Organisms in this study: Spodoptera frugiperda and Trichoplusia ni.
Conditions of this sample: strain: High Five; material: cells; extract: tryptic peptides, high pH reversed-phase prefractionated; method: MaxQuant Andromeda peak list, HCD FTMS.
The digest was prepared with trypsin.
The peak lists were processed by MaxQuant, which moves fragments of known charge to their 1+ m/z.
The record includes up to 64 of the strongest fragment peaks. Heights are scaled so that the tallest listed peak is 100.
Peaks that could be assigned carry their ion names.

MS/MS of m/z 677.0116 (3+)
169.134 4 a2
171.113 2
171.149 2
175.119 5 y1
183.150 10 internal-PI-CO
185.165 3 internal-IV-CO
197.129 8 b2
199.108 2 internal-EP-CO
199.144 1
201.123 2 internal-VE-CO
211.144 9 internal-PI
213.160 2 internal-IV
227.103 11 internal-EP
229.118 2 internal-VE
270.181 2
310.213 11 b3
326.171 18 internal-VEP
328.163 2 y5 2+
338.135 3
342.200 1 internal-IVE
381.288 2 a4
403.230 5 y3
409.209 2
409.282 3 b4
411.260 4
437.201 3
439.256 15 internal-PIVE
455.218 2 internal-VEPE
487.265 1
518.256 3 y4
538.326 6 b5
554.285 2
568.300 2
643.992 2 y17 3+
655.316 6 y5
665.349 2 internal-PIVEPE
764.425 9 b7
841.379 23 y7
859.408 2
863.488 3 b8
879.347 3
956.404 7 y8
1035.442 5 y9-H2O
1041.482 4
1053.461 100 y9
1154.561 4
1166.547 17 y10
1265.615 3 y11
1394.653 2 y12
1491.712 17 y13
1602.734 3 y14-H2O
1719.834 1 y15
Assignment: VPIVEPEVLPDGEHDLDR (99%)
Mods: none | Monoisotopic mass: 2028.0164 Da | Share of listed intensity explained: 90% | Measured neutral mass: 2028.013 Da | Specificity: one end was not made by the enzyme